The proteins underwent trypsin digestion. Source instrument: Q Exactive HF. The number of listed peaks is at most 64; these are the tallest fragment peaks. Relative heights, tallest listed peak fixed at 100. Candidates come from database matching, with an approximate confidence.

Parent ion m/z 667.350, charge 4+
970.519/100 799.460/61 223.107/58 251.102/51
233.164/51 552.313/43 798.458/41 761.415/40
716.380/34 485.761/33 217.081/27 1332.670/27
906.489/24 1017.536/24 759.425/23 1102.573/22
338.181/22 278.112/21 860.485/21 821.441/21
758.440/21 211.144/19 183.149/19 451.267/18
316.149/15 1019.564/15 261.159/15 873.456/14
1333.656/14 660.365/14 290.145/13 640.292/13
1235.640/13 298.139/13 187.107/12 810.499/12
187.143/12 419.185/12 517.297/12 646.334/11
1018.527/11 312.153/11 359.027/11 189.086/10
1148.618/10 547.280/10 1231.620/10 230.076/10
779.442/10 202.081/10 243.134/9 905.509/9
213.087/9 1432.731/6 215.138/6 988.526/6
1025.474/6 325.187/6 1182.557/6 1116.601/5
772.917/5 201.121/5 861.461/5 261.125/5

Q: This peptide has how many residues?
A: It has 23 residues.

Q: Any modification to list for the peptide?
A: No reportable modification.

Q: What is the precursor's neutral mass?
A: Mass (neutral) 2665.371 Da, computed as (m/z − 1.00728) × 4.

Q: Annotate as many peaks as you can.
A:
- y8-H2O, 970.519
- a2, 233.164
- y6, 761.415
- y12^2, 716.380
- y8-H2O^2, 485.761
- y11, 1332.670
- y9, 1102.573
- y7, 860.485
- y14^2, 821.441
- b2, 261.159
- y5, 660.365
- y2, 290.145
- b11, 1235.640
- y3, 419.185
- y4, 547.280
- y10, 1231.620
- y8, 988.526
- b9, 1025.474
- int NPL, 325.187
- y13^2, 772.917

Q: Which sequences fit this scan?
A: FIETVGTYNPLVTENQVTLKEDR
Confidence: very strong

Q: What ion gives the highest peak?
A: m/z: 970.519 | Ion: y8-H2O | Description: the last 8 residues (QVTLKEDR), charge 1+ after loss of water